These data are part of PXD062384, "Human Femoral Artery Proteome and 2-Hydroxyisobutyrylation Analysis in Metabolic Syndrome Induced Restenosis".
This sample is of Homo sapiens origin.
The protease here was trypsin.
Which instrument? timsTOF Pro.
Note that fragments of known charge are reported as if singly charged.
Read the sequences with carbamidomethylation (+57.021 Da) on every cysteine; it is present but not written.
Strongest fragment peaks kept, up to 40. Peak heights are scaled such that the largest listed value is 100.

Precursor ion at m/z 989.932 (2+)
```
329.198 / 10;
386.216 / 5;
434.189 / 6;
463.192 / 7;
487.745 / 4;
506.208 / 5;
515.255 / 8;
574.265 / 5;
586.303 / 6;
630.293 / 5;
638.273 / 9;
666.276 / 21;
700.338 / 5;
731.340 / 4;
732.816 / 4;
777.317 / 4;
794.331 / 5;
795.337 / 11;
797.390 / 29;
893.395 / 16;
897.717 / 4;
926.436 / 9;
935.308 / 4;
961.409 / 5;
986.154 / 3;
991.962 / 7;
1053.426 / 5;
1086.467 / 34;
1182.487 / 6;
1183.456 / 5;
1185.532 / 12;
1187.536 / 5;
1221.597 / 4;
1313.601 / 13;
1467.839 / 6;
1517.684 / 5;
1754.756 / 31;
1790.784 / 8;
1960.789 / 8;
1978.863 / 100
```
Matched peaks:
329.198: y3 +PGR
386.216: y4 +G
515.255: y5 +E
586.303: y6 +A
700.338: y7 +N
797.390: y8 +P
926.436: y9 +E
1086.467: y10 +C
1185.532: y11 +V
1313.601: y13 +GA
1517.684: y15 +GF
1790.784: y17 +LC
961.409: y18++ +M
666.276: b6
794.331: b8 +GA
893.395: b9 +V
1053.426: b10 +C
1182.487: b11 +E
1978.863: precursor
Proposed peptide: GMLCGFGAVCEPNAEGPGR
Conf.: 0.99
Modifications: only the fixed ones
Formula: C81H127N25O27S3
Monoisotopic mass: 1977.8495 Da
Bond coverage: 13 of 18
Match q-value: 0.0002
From protein: Agrin (AGRN, O00468)
Species: Homo sapiens
Order taken from the database: L3-C4, G5-F6, G7-A8, P17-R19